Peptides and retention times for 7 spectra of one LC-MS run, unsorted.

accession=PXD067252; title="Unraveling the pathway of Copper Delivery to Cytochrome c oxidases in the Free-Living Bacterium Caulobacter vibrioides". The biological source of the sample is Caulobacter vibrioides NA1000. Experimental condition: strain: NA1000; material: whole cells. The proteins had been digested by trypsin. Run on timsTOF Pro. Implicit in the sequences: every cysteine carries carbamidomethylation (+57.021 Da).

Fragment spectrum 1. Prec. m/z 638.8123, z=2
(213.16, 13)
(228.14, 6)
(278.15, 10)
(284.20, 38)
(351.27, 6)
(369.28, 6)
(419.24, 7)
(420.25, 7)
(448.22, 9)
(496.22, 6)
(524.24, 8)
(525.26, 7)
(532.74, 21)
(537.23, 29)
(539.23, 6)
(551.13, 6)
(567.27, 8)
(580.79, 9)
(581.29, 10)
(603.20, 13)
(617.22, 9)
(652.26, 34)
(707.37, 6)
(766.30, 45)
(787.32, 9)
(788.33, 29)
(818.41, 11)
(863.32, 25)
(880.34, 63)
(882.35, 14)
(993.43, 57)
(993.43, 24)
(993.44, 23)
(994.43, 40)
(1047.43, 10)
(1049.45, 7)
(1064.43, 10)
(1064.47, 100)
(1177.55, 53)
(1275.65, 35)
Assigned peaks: 213.16 (b2+) | 228.14 (int LN) | 278.15 (y2+) | 284.20 (b3+) | 532.74 (y10++) | 537.23 (y5+) | 652.26 (y6+) | 766.30 (y7+) | 863.32 (y8-NH3+) | 880.34 (y8+) | 993.43 (y9+) | 1047.43 (y10-NH3+) | 1064.47 (y10+) | 1177.55 (y11+)
Suggested sequence: VLALNNDGSDMK
Probability: 99%
Other contenders: n/a
RT: 26.7 min

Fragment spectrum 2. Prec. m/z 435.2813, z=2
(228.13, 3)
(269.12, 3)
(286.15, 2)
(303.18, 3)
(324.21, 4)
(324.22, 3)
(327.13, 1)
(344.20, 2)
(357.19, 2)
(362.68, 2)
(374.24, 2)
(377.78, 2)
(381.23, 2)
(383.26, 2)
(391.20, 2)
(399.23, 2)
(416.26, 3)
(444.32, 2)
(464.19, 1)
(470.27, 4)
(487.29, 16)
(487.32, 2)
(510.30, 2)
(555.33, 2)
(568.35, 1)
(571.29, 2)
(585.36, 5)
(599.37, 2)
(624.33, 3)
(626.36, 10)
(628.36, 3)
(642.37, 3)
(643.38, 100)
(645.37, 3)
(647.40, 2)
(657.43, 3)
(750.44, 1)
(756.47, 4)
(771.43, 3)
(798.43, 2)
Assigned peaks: 286.15 (y2-NH3+) | 303.18 (y2+) | 383.26 (b4+) | 399.23 (y3-NH3+) | 416.26 (y3+) | 470.27 (y4-NH3+) | 487.29 (y4+) | 626.36 (y6-NH3+) | 643.38 (y6+) | 756.47 (y7+)
Suggested sequence: LIGVALQR
Probability: 99%
Other contenders: n/a
RT: 31.1 min

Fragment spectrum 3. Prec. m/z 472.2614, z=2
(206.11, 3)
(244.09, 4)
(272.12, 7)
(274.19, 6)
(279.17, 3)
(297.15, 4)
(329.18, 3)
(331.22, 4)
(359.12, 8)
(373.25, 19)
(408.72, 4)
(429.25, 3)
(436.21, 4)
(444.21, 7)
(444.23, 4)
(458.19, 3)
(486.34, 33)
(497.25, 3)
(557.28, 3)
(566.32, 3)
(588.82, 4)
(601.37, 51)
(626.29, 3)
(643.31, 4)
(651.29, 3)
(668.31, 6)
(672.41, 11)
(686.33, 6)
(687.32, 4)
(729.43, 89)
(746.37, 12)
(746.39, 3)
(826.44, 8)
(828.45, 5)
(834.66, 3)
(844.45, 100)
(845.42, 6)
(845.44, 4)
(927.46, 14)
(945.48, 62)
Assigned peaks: 244.09 (int DGA) | 272.12 (b3+) | 274.19 (y2+) | 359.12 (int DGAD) | 373.25 (y3+) | 458.19 (b5+) | 486.34 (y4+) | 601.37 (y5+) | 672.41 (y6+) | 729.43 (y7+) | 826.44 (y8-H2O+) | 844.45 (y8+)
Suggested sequence: VDGADLVVR
Probability: 99%
Other contenders: n/a
RT: 27.8 min

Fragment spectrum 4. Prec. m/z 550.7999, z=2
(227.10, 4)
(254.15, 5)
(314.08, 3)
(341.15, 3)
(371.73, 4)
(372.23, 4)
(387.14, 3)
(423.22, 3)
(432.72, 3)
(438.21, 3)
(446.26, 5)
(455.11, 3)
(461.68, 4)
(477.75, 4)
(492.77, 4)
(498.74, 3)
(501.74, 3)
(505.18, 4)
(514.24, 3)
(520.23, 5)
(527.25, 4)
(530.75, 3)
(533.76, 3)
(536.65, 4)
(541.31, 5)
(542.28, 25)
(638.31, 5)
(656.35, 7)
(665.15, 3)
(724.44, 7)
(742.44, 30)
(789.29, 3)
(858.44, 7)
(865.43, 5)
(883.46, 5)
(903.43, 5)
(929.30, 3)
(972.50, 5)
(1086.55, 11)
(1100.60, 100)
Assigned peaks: 227.10 (b2-NH3+) | 341.15 (b3-H2O+) | 371.73 (y7++) | 438.21 (b4-H2O+) | 446.26 (y4+) | 477.75 (b9++) | 527.25 (b5+) | 542.28 (p-NH3++) | 638.31 (b6-NH3+) | 724.44 (y7-H2O+) | 742.44 (y7+) | 865.43 (b8-H2O+) | 883.46 (b8+) | 972.50 (y9+) | 1100.60 (p+)
Suggested sequence: KDDPAKVEAK
Probability: 99%
Other contenders: n/a
RT: 10.9 min

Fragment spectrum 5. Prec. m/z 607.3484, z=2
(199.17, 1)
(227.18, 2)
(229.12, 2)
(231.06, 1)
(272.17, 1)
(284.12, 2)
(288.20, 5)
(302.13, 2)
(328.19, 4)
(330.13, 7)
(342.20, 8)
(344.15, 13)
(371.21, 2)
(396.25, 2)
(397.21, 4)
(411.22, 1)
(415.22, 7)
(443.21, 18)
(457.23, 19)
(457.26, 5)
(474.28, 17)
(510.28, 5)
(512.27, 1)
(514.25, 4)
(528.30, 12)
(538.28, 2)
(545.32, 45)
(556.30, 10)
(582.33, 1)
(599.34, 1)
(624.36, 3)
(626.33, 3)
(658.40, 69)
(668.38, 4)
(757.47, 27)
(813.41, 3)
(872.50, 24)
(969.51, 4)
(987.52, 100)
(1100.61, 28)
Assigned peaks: 227.18 (b2+) | 229.12 (int LD) | 288.20 (y2+) | 328.19 (int DVI) | 330.13 (int DDV) | 342.20 (b3+) | 344.15 (int LDD) | 371.21 (int IAW) | 443.21 (int LDDV) | 457.23 (b4+) | 457.26 (y3-NH3+) | 474.28 (y3+) | 528.30 (a5+) | 538.28 (b5-H2O+) | 545.32 (y4+) | 556.30 (b5+) | 658.40 (y5+) | 757.47 (y6+) | 872.50 (y7+) | 969.51 (y8-H2O+) | 987.52 (y8+) | 1100.61 (y9+)
Suggested sequence: ILDDVIAWLR
Probability: 99%
Other contenders: n/a
RT: 45.7 min

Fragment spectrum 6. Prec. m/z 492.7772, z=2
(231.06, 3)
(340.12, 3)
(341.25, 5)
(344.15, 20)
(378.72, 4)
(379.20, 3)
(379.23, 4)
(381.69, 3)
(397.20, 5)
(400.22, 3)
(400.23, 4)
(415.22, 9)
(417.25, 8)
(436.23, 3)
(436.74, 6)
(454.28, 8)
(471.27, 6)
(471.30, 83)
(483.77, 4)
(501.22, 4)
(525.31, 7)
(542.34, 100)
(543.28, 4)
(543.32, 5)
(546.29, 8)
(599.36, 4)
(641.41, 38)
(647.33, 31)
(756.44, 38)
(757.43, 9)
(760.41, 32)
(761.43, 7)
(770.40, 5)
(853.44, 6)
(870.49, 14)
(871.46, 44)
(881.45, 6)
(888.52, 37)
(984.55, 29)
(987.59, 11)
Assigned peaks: 344.15 (b3+) | 378.72 (y7++) | 397.20 (b8-NH3++) | 436.23 (y8++) | 454.28 (y4-NH3+) | 471.30 (y4+) | 483.77 (p-H2O++) | 525.31 (y5-NH3+) | 542.34 (y5+) | 641.41 (y6+) | 756.44 (y7+) | 853.44 (y8-H2O+) | 871.46 (y8+) | 984.55 (p+)
Suggested sequence: LDDVAPAKR
Probability: 99%
Other contenders: n/a
RT: 14.8 min

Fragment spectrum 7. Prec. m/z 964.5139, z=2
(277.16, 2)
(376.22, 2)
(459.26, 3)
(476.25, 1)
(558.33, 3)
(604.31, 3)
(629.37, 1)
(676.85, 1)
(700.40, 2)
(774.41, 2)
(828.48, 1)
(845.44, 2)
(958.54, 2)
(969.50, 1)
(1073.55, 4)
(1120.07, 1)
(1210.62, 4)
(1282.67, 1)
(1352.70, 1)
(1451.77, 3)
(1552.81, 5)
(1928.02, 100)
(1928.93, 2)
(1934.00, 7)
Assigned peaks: 277.16 (b2+) | 376.22 (b3+) | 459.26 (b4-H2O+) | 476.25 (y4+) | 558.33 (b5-H2O+) | 604.31 (y5+) | 629.37 (b6-H2O+) | 676.85 (y13++) | 700.40 (b7-H2O+) | 774.41 (y7+) | 845.44 (y8+) | 958.54 (y9+) | 1073.55 (y10+) | 1210.62 (y11+) | 1352.70 (y13+) | 1451.77 (y14+) | 1552.81 (y15+) | 1928.02 (p+)
Suggested sequence: YLVTVAAHDLAAVQTAER
Probability: 99%
Other contenders: n/a
RT: 37.1 min